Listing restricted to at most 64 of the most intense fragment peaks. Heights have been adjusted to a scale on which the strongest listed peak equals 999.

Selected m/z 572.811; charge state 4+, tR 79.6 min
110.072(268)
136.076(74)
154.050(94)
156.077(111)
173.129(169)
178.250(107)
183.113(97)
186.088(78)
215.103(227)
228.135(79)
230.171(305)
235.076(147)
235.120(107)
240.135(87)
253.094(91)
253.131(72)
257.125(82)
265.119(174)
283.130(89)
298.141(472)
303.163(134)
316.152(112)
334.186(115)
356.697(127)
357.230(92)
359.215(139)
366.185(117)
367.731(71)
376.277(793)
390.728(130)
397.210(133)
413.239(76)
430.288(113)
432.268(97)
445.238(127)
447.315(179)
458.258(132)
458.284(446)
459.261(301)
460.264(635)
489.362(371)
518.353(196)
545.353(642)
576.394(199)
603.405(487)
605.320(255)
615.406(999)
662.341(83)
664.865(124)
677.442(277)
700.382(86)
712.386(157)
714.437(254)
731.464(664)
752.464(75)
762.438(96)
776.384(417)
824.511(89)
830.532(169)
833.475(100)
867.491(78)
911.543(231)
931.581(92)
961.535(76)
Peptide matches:
* (+229.16)-EVM(+15.99)GNLAANLYDHPAAK(+229.16) | high, 99%
Modifications: a TMT 6/10/11-plex tag on the N-terminus, oxidation on M3 and a TMT 6/10/11-plex tag on K17; Elemental formula: C95[13C]8H164N24[15N]2O30S; Share of listed intensity explained: 37%; Species: Desulfitobacterium hafniense; Observed mass: 2287.215 Da
Matched peaks:
| m/z | ion |
|---|---|
| 110.072 | H immonium |
| 136.076 | Y immonium |
| 230.171 | tag ion |
| 240.135 | int(PAA) |
| 257.125 | int(AAN) |
| 359.215 | b1 |
| 376.277 | y1 |
| 430.288 | a2 |
| 447.315 | y2 |
| 458.284 | b2 |
| 518.353 | y3 |
| 605.320 | b3 |
| 615.406 | y4 |
| 662.341 | b4 |
| 664.865 | y10^2+ |
| 700.382 | y11^2+ |
| 712.386 | b5-CH4SO |
| 752.464 | y5 |
| 776.384 | b5 |
| 867.491 | y6 |

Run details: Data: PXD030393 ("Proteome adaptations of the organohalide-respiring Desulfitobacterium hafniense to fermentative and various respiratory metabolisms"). Sample from Desulfitobacterium hafniense DCB-2. The sample: strain: DCB-2; material: cells; extract: OFF-Gel peptide fraction; fraction: 04. Cleavage enzyme: trypsin. Fragmentation was carried out by HCD, with Orbitrap Fusion Lumos as the instrument.